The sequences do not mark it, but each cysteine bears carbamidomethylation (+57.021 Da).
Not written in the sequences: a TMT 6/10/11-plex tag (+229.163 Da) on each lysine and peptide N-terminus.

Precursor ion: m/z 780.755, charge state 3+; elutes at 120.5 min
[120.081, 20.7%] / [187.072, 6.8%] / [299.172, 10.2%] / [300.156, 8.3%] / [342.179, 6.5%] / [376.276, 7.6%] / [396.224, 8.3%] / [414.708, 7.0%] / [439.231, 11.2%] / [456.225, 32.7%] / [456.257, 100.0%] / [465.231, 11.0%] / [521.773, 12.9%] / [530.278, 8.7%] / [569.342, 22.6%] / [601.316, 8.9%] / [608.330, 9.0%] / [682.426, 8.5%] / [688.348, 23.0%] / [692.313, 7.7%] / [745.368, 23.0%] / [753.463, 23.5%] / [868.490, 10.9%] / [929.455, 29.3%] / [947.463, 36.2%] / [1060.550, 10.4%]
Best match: EGNASGTTLLDALDAILPPSR
ID confidence: near certain
Bonds covered: 11 of 20; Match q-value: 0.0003; Protein's organism: Danio rerio
Peak assignments:
[120.081, 20.7%] = unknown / [187.072, 6.8%] = internal-DA / [299.172, 10.2%] = unknown / [300.156, 8.3%] = internal-LDA / [342.179, 6.5%] = y3-NH3 / [376.276, 7.6%] = unknown / [396.224, 8.3%] = unknown / [414.708, 7.0%] = unknown / [439.231, 11.2%] = y4-NH3 / [456.225, 32.7%] = unknown / [456.257, 100.0%] = y4 / [465.231, 11.0%] = unknown / [521.773, 12.9%] = unknown / [530.278, 8.7%] = b3 / [569.342, 22.6%] = y5 / [601.316, 8.9%] = b4 / [608.330, 9.0%] = unknown / [682.426, 8.5%] = y6 / [688.348, 23.0%] = b5 / [692.313, 7.7%] = unknown / [745.368, 23.0%] = b6 / [753.463, 23.5%] = y7 / [868.490, 10.9%] = y8 / [929.455, 29.3%] = b8-H2O / [947.463, 36.2%] = b8 / [1060.550, 10.4%] = b9

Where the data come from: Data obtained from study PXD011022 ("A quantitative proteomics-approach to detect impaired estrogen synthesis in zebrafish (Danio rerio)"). Material from Danio rerio was analysed. Sample conditions: material: liver; time: 21 days exposure. Peptides were generated by digestion with trypsin. Acquisition was done on Q Exactive.